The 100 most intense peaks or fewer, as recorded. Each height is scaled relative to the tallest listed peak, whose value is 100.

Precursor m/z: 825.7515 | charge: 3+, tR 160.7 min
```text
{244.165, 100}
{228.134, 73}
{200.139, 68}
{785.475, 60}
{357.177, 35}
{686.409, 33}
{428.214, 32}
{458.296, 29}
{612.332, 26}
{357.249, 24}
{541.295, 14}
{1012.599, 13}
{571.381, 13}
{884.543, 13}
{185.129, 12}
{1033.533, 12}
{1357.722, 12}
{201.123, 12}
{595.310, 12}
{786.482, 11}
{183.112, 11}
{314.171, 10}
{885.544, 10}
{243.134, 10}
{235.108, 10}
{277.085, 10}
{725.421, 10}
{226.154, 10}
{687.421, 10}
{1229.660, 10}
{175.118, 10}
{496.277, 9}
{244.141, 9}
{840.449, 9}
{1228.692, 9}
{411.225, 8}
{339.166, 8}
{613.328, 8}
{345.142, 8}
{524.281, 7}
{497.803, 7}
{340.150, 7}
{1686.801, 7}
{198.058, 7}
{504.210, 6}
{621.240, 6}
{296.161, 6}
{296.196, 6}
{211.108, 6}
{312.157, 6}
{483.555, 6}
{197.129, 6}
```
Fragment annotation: 244.165 [y2], 357.249 [y3], 458.296 [y4], 571.381 [y5], 686.409 [y6], 785.475 [y7], 884.543 [y8], 1012.599 [y9], 1357.722 [y12], 228.134 [b2], 357.177 [b3], 428.214 [b4], 541.295 [b5], 612.332 [b6], 725.421 [b7], 840.449 [b8], 226.154 [y2-H2O], 497.803 [y9-H2O²⁺], 211.108 [b2-NH3], 339.166 [b3-H2O], 340.150 [b3-NH3], 595.310 [b6-NH3], 200.139 [a2], 185.129 [int. AL], 243.134 [int. LE], 277.085 [int. M[Oxidation]E], 296.161 [int. LEA-H2O], 314.171 [int. LEA], 345.142 [int. SEQ], 786.482 [y7+i], 885.544 [y8+i]
Putative peptide: NLEALALDMM[Oxidation]ESEQVVDLTLPK, probability 60%; NLEALALDM[Oxidation]MESEQVVDLTLPK, probability 40%
Positional isomers that this scan does not fully resolve.

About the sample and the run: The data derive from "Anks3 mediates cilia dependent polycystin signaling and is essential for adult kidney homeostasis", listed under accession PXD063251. Sample origin: Mus musculus. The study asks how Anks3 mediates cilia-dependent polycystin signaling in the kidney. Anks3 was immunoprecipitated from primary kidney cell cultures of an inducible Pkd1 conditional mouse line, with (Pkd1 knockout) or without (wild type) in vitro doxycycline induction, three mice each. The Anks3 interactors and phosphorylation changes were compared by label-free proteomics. The sample: strain: Pkd1 flox/flox; Pax8rtTA; TetOCre; material: primary kidney cell culture; extract: anti-Anks3 immunoprecipitate, 75 kDa gel band. Digestion was done with trypsin. The peptides were measured on Q Exactive Plus.